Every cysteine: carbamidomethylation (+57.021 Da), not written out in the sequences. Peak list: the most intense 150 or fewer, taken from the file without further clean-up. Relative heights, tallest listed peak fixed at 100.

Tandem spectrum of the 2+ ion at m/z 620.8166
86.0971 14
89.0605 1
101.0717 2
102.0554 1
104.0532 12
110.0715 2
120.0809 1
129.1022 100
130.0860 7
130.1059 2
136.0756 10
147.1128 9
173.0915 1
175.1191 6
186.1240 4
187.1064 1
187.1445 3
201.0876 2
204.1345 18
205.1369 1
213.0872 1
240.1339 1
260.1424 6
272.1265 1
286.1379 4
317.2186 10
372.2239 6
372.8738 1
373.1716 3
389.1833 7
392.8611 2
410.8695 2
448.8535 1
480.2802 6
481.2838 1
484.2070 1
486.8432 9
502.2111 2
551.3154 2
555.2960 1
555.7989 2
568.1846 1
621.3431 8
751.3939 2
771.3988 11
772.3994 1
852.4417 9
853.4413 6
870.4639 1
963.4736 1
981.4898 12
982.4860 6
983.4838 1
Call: MKETAEAYLGK
Confidence in the match: 0.99
Calculated mass: 1239.6169 Da | Error: +1.4 ppm | Bond coverage: 9 of 10 | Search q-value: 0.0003 | Observed mass: 1239.619 Da
Matched peaks: Imm-L/I 86.0971; Imm-E 102.0554; Imm-M 104.0532; y1-H2O 129.1022; y1-NH3 130.0860; y1-H2O M+1 130.1059; Imm-Y 136.0756; y1 147.1128; internal TA 173.0915; y2-H2O 186.1240; y2-NH3 187.1064; internal AE 201.0876; y2 204.1345; y2 M+1 205.1369; b2 260.1424; y3 317.2186; internal TAEA 373.1716; b3 389.1833; y4 480.2802; y4 M+1 481.2838; y5 551.3154; y10++ 555.2960; y7 751.3939; y8 852.4417; y8 M+1 853.4413; y9-H2O 963.4736; y9 981.4898; y9 M+1 982.4860; y9 M+2 983.4838

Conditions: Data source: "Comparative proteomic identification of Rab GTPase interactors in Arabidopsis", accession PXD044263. Sample: Arabidopsis thaliana. Sample details: strain: Col-0; material: roots; treatment: naphthyl acetic acid; dose: 5 µM; time: 3 days after treatment (17 days growth); medium: 0.3x Murashige and Skoog, 1% sucrose, liquid; extract: anti-GFP co-immunoprecipitation of crosslinked microsomes. The proteins underwent trypsin digestion. MS used: Q Exactive.